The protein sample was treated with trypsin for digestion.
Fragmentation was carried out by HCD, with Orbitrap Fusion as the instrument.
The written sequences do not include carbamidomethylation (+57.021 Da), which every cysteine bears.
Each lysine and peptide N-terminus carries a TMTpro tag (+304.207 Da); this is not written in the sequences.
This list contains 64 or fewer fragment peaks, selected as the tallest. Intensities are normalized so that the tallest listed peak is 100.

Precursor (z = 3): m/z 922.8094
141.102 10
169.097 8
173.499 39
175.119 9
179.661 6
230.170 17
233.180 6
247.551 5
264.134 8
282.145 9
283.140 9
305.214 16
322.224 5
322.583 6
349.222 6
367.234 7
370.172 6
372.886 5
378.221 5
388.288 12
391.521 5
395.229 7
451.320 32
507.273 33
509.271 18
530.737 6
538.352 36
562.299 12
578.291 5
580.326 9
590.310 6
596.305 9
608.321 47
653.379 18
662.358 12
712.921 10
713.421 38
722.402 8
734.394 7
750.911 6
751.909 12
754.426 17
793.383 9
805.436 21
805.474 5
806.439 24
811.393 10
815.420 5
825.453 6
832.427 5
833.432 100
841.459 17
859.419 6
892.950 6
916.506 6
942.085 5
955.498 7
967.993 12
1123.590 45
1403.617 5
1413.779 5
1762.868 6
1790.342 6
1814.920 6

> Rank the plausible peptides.
SDTPQPPSLNSSQPANSTDSK
Match probability: 0.99
Other contenders: none found

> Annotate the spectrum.
833.432 b5; 608.321 b3; 1123.590 y8; 538.352 y2; 507.273 b2; 451.320 y1; 805.436 a5; 653.379 y3; 509.271 int PPSLN; 754.426 y4; 841.459 y5; 305.214 intact tag; 562.299 y8^2; 141.102 int PA-CO; 283.140 int PAN; 282.145 int PPS; 580.326 a3; 596.305 int PPSLNS; 169.097 int PA; 264.134 int PPS-H2O; 955.498 y6; 395.229 int PPSL; 370.172 int PANS; 590.310 b3-H2O; 815.420 b5-H2O

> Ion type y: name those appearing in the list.
y1, y2, y3, y4, y5, y6 and y8.

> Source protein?
SH3 and multiple ankyrin repeat domains protein 2 (Shank2, Q9QX74), residues 1068 to 1088 (other genes whose proteins hold it: 1).

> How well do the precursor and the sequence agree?
Calc. m/z 922.8061, error +3.6 ppm.

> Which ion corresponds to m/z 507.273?
The ion b2 accounts for m/z 507.273: the first 2 residues (SD), charge 1+.